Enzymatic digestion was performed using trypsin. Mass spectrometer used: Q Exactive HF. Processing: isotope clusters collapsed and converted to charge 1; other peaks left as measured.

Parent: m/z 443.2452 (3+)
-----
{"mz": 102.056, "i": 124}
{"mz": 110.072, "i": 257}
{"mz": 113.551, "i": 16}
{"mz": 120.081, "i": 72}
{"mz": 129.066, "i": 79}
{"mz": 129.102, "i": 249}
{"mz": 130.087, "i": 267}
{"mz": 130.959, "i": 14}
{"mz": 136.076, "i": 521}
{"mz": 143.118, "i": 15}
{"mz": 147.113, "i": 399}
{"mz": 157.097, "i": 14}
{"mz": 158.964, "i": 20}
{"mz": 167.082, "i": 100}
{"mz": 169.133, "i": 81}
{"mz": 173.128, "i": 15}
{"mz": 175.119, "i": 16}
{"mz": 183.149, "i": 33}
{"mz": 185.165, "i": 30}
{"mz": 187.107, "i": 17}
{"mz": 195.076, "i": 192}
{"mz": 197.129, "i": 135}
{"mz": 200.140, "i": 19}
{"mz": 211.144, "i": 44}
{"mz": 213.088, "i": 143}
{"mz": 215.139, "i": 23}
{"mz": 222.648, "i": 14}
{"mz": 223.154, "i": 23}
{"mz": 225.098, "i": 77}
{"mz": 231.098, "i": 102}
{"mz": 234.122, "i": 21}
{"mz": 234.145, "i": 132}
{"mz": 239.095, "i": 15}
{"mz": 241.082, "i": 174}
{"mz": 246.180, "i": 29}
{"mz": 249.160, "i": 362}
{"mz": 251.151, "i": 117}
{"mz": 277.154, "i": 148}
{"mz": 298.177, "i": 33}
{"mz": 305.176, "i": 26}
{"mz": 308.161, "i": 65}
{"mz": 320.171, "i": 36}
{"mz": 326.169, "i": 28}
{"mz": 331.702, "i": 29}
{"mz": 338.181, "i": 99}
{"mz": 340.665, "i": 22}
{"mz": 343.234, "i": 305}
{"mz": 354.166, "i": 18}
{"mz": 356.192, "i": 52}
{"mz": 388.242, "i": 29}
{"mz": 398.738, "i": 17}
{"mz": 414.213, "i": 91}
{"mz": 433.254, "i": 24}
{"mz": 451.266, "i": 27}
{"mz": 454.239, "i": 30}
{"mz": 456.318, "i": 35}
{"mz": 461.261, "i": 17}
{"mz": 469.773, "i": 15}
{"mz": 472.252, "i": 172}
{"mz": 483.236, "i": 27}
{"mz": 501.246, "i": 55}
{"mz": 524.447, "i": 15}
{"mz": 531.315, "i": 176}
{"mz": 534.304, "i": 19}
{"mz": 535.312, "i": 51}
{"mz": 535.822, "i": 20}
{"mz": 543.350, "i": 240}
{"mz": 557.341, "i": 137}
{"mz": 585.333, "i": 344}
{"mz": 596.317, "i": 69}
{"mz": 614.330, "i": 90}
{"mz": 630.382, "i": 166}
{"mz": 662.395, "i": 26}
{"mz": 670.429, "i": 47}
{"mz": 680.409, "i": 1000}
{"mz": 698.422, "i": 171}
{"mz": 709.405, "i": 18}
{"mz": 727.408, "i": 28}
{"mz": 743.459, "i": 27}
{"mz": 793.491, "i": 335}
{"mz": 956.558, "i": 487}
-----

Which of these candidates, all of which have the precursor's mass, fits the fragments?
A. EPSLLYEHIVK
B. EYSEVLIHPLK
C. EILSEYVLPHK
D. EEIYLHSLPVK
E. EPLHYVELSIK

D, sequence EEIYLHSLPVK. b and y ion matches: 3 for A, 1 for B, 1 for C, 8 for D and 1 for E.

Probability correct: 0.99
Annotation: 102.056 = a1; 110.072 = imm H; 129.102 = y1-H2O; 130.087 = y1-NH3; 136.076 = imm Y; 147.113 = y1; 169.133 = PV-CO internal; 183.149 = LP-CO internal; 197.129 = PV internal; 211.144 = LP internal; 223.154 = LH-CO internal; 225.098 = HS internal; 231.098 = a2; 241.082 = b2-H2O; 246.180 = y2; 249.160 = IY-CO internal; 251.151 = LH internal; 277.154 = IY internal; 298.177 = SLP internal; 320.171 = LHS-H2O internal; 331.702 = y6-H2O++; 338.181 = LHS internal; 343.234 = y3; 354.166 = b3-H2O; 388.242 = y7-H2O++; 414.213 = YLH internal; 451.266 = LHSL internal; 456.318 = y4; 469.773 = y8-H2O++; 501.246 = YLHS internal; 543.350 = y5; 662.395 = y6-H2O; 680.409 = y6; 793.491 = y7; 956.558 = y8